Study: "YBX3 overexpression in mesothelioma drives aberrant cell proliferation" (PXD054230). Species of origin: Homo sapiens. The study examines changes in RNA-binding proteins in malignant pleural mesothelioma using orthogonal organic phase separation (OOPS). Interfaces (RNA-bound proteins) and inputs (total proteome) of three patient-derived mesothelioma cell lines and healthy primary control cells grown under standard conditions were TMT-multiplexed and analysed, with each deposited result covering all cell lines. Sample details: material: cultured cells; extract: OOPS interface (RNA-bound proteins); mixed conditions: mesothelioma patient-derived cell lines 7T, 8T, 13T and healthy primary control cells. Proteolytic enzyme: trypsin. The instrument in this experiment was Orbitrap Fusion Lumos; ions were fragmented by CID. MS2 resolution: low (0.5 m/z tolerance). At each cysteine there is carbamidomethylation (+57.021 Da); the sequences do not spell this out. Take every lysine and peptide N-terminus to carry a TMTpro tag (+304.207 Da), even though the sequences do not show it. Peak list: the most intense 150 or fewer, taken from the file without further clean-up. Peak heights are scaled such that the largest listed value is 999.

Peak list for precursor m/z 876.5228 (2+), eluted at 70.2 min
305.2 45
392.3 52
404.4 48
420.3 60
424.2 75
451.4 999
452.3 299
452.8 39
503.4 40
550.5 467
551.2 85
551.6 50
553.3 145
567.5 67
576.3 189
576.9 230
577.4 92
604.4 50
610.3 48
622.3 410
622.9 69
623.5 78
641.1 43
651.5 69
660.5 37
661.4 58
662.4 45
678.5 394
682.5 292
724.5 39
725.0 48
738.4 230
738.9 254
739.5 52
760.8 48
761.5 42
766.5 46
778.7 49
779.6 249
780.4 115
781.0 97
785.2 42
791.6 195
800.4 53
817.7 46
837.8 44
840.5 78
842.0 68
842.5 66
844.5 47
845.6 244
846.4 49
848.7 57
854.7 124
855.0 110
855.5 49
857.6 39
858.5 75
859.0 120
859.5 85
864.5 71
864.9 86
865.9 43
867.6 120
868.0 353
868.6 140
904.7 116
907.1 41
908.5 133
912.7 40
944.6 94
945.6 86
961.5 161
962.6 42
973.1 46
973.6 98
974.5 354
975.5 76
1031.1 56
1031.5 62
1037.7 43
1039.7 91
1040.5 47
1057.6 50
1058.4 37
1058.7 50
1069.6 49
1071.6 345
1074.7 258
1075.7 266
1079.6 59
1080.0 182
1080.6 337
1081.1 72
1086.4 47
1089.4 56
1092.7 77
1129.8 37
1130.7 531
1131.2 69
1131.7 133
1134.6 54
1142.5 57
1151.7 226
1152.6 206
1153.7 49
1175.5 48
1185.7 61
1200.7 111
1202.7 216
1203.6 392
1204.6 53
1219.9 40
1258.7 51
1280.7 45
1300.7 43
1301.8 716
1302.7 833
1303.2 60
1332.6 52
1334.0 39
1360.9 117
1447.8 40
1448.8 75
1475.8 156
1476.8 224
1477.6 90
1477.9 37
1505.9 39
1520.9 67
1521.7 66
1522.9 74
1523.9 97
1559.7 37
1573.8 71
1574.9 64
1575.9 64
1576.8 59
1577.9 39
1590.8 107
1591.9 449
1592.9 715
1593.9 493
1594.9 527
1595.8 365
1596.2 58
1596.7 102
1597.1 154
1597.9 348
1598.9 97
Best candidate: STEPELIQVK
Est. probability: 0.99
Modified residues: only the fixed ones
Error: -0.9 ppm
Share of listed intensity explained: 26%
Cleavages seen: 7 of 9
Protein: Neutral amino acid transporter B(0) (SLC1A5, Q15758)
Protein's organism: Homo sapiens
Residues the ladder does not order: T2-E3, P4-E5
Explained peaks:
392.3  b(1)
451.4  y(1)
452.3  y(1) isotope
550.5  y(2)
604.4  b(3)-H2O
622.3  b(3)
660.5  y(3)-H2O
678.5  y(3)
791.6  y(4)
868.0  p-H2O^2+
904.7  y(5)
961.5  b(6)
962.6  b(6) isotope
1074.7  b(7)
1130.7  y(7)
1185.7  b(8)-NH3
1202.7  b(8)
1301.8  b(9)
1360.9  y(9)